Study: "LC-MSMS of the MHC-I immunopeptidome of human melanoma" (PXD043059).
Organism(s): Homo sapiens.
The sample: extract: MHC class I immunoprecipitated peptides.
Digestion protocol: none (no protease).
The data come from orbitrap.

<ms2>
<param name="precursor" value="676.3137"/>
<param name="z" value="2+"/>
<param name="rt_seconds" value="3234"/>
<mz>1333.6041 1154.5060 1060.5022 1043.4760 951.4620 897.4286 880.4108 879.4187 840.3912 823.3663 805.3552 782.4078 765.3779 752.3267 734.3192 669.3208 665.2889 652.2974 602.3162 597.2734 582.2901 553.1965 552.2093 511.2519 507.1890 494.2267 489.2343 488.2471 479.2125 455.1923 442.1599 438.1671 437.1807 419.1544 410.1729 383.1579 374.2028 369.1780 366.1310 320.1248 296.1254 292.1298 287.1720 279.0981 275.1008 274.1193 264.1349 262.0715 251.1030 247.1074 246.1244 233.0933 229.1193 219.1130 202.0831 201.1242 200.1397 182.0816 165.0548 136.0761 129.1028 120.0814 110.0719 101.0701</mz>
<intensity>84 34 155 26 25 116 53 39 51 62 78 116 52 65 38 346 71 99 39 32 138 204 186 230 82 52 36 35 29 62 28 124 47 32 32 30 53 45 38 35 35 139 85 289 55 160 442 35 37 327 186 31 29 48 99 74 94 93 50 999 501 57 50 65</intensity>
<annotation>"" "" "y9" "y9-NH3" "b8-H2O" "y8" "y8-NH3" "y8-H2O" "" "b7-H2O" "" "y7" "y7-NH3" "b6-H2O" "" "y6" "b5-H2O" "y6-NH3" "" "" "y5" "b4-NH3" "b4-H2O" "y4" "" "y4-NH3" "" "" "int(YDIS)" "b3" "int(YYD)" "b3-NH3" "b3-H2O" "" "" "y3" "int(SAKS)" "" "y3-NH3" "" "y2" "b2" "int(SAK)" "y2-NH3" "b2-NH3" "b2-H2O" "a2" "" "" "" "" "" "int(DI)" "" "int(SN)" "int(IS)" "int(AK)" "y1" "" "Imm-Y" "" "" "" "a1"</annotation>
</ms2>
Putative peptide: QYYDISAKSNY
Confidence in the match: 0.99
Modified residues: none
Molecular formula: C61H86N14O21
Theoretical neutral mass: 1350.6092 Da
Mass error: +2.7 ppm
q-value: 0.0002
Species: Homo sapiens
Observed mass: 1350.613 Da